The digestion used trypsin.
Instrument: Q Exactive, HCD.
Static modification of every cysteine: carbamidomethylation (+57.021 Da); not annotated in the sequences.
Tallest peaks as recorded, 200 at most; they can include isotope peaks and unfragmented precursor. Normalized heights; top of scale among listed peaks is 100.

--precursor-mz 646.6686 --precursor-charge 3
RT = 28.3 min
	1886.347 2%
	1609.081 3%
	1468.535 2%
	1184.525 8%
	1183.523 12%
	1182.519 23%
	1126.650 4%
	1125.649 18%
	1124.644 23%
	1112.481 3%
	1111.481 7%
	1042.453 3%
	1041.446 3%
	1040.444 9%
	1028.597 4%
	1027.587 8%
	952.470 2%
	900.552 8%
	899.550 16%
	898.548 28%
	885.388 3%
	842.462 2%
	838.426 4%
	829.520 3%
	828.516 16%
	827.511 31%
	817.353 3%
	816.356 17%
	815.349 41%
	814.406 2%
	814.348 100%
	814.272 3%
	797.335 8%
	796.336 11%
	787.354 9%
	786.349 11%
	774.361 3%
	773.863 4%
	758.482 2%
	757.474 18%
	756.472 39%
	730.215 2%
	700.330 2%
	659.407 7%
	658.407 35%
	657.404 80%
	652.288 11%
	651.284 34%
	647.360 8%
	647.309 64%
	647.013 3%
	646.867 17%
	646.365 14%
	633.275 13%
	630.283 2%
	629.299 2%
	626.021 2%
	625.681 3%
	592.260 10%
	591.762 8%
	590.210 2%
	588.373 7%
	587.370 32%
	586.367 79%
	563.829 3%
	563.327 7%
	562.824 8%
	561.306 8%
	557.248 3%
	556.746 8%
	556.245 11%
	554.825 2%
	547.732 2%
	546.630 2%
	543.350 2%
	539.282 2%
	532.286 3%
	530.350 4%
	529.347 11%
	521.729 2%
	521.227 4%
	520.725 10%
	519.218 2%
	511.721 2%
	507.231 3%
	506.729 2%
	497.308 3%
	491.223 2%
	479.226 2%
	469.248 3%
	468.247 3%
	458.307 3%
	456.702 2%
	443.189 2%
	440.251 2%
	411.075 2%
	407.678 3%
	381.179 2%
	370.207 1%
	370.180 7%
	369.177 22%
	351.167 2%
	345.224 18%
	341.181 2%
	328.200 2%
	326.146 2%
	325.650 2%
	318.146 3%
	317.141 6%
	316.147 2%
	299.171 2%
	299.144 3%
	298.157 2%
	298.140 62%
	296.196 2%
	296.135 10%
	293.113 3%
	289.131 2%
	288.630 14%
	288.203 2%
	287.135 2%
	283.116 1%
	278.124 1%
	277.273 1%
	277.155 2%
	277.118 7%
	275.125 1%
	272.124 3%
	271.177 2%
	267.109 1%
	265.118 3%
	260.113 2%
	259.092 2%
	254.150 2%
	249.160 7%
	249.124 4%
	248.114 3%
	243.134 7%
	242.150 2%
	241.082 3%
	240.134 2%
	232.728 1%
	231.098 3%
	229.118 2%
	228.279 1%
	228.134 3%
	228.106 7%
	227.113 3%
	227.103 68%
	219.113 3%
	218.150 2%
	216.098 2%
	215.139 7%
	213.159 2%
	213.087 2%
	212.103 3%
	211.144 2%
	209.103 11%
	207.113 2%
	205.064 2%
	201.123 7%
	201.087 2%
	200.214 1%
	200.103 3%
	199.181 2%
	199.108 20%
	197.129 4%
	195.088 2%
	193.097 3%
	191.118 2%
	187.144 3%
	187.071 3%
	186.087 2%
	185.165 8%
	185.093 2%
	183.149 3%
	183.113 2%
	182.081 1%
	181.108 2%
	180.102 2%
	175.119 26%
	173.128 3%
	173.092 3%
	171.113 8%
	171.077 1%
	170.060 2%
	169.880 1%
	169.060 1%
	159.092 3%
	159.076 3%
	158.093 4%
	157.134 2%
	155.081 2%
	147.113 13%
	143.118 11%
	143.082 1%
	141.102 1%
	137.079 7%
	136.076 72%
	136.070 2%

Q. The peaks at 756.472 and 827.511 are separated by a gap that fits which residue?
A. With a residue mass of 71.037, alanine (A) matches the gap of 71.039.

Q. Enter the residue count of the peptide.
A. Length: 20 residues.

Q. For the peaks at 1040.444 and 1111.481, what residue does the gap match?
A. A difference of 71.037 is observed; it matches alanine (A), residue mass 71.037.

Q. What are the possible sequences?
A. HASPNSGYPEAAVAGALGIR 0.99

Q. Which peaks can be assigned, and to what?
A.
814.348,b8
657.404,y7
586.367,y6
136.076,immonium Y
227.103,PE internal
298.140,PEA internal
815.349,b8 13C
756.472,y8
658.407,y7 13C
651.284,b7
587.370,y6 13C
827.511,y9
898.548,y10
175.119,y1
1182.519,b12
1124.644,y12
369.177,PEAA internal
199.108,PE-28 internal
1125.649,y12 13C
757.474,y8 13C
345.224,y3
816.356,b8 13C2
828.516,y9 13C
899.550,y10 13C
288.630,b6-18(2+)
633.275,b7-18
1183.523,b12 13C
209.103,b2
796.336,b8-18
786.349,a8
652.288,b7 13C
143.118,AV-28 internal
556.245,b11(2+)
529.347,y5
520.725,b10(2+)
296.135,b3
592.260,b12(2+) 13C
1040.444,b10
787.354,a8 13C
900.552,y10 13C2
562.824,y12(2+)
556.746,b11(2+) 13C
797.335,b8-18 13C
1184.525,b12 13C2
171.113,AV internal
1027.587,y11
591.762,b12(2+)
659.407,y7 13C2
228.106,PE internal 13C
588.373,y6 13C2
370.180,PEAA internal 13C
563.327,y12(2+) 13C
137.079,immonium Y 13C
1111.481,b11
317.141,b7-18(2+)
158.093,y1-17
1126.650,y12 13C2
1028.597,y11 13C
521.227,b10(2+) 13C
530.350,y5 13C
557.248,b11(2+) 13C2
212.103,PN internal
829.520,y9 13C2
507.231,b5
1042.453,b10 13C2
1112.481,b11 13C
159.076,AS internal
173.092,EA-28 internal
1041.446,b10 13C
407.678,b8(2+)
468.247,PEAAV internal
272.124,EAA internal
318.146,GYP internal
458.307,y4
200.103,AGA internal
563.829,y12(2+) 13C2
228.134,VAG internal
299.144,PEA internal 13C
817.353,b8 13C3
521.729,b10(2+) 13C2
547.732,b11-17(2+)
271.177,y2-17
242.150,AAV internal
181.108,a2
326.146,b7(2+)
758.482,y8 13C2
299.171,AVAG internal
519.218,PNSGY internal
539.282,PEAAVA internal
511.721,b10-18(2+)
288.203,y2
201.087,EA internal
185.093,SP internal
328.200,y3-17
289.131,b6-18(2+) 13C
143.082,AA internal

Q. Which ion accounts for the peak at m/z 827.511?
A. For m/z 827.511, the assignment is y9: the last 9 residues (AVAGALGIR), charge 1+.

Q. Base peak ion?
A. That's b8 at m/z 814.348, in other words the first 8 residues (HASPNSGY), charge 1+.